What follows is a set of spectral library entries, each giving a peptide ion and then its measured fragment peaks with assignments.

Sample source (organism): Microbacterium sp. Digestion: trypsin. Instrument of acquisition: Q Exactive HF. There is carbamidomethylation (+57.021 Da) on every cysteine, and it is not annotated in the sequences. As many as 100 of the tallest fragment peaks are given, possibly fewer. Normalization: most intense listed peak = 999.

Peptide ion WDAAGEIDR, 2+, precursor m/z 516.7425
```text
72.082 <258>
84.045 <65> = imm. E-H2O
84.082 <84>
86.061 <18>
86.097 <388> = imm. L/I
101.071 <63>
102.055 <58> = imm. E
112.087 <68> = imm. R-NH3
115.087 <26> = internal-AA-CO
116.071 <62>
120.081 <95>
129.103 <164>
130.066 <459>
132.081 <169>
143.082 <61> = internal-AA
143.118 <23>
157.133 <18>
158.094 <37> = y1-NH3
159.077 <57> = internal-DA-CO
159.092 <999> = imm. W
160.077 <21>
170.060 <564>
173.130 <31>
175.119 <472> = y1
185.165 <78>
187.072 <61> = internal-DA
187.089 <19>
189.088 <23>
202.086 <112>
212.852 <29>
214.098 <81>
215.082 <28>
257.094 <79>
258.107 <25> = internal-DAA
274.118 <34> = a2
285.088 <358>
290.146 <22> = y2
302.114 <258> = b2
310.121 <25>
328.129 <166>
329.144 <23> = internal-AAGE
338.115 <21>
356.125 <106>
373.152 <90> = b3
403.236 <111> = y3
532.277 <24> = y4
589.296 <329> = y5
618.402 <30>
660.333 <362> = y6
731.369 <523> = y7
846.400 <395> = y8
901.388 <22>
```
Confidence: 0.99

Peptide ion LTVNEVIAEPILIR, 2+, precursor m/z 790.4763
```text
120.082 <54>
129.103 <35>
131.493 <31>
136.076 <106>
159.091 <37>
173.128 <54> = internal-TV-CO
175.119 <275> = y1
185.129 <38> = internal-IA
185.164 <32> = internal-VI-CO
187.144 <120> = a2
197.129 <231> = b2-H2O
201.123 <106> = internal-TV
213.159 <37> = internal-VI
214.119 <121> = internal-VN
215.139 <156> = b2
240.135 <35>
244.094 <247> = internal-NE
261.156 <107>
286.140 <101>
296.197 <165> = b3-H2O
312.158 <33>
318.145 <41>
343.163 <339> = internal-VNE
343.205 <58>
374.240 <115>
389.215 <44>
411.225 <60> = b4-NH3
426.196 <52>
428.253 <46> = b4
442.227 <42>
444.209 <37> = internal-TVNE
502.303 <48>
539.283 <55> = b5-H2O
540.268 <49> = b5-NH3
555.326 <38>
557.291 <129> = b5
594.395 <33> = y5-NH3
611.425 <462> = y5
638.352 <59> = b6-H2O
727.438 <40>
740.470 <236> = y6
811.506 <719> = y7
924.589 <999> = y8
985.531 <38>
1023.656 <475> = y9
1109.581 <46>
1110.606 <54>
1152.696 <193> = y10
1266.745 <300> = y11
```
Confidence: 0.99